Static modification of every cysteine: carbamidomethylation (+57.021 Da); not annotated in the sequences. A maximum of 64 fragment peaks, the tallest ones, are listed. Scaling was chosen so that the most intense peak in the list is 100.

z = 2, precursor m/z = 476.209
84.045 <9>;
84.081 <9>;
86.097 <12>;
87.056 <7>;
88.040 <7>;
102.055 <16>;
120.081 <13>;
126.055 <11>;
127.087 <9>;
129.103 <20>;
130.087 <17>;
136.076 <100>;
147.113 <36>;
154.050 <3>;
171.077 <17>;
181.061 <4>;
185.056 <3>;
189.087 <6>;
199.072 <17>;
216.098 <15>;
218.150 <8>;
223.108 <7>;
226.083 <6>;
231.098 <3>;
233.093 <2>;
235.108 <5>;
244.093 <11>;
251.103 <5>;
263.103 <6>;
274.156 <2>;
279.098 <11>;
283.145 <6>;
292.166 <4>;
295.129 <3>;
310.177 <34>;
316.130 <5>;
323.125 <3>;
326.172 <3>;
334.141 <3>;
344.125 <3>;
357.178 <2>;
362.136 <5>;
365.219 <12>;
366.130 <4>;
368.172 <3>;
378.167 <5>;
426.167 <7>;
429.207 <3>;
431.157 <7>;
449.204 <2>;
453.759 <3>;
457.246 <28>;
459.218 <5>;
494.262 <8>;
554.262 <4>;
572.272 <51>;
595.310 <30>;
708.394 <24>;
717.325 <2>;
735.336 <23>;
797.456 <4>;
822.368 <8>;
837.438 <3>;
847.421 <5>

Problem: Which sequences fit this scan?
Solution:
1. ESYN[+0.9840]FYK, probability 0.99

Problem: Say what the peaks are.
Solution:
136.076 immonium Y
572.272 y4
147.113 y1
310.177 y2
457.246 y3
735.336 y5
129.103 y1-H2O
130.087 y1-NH3
199.072 b2-H2O
102.055 a1
120.081 immonium F
279.098 int. YN[+0.9840]
84.081 immonium K-NH3
84.045 immonium E-H2O
822.368 y6
223.108 int. SY-CO
426.167 int. YN[+0.9840]F
189.087 a2
263.103 int. N[+0.9840]F
362.136 b3-H2O
251.103 int. SY
235.108 int. N[+0.9840]F-CO
554.262 y4-H2O
292.166 y2-H2O
366.130 int. SYN[+0.9840]
368.172 y5++
233.093 int. SY-H2O

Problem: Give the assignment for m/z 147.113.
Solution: That peak, m/z 147.113, is y1: the last residue (K), charge 1+.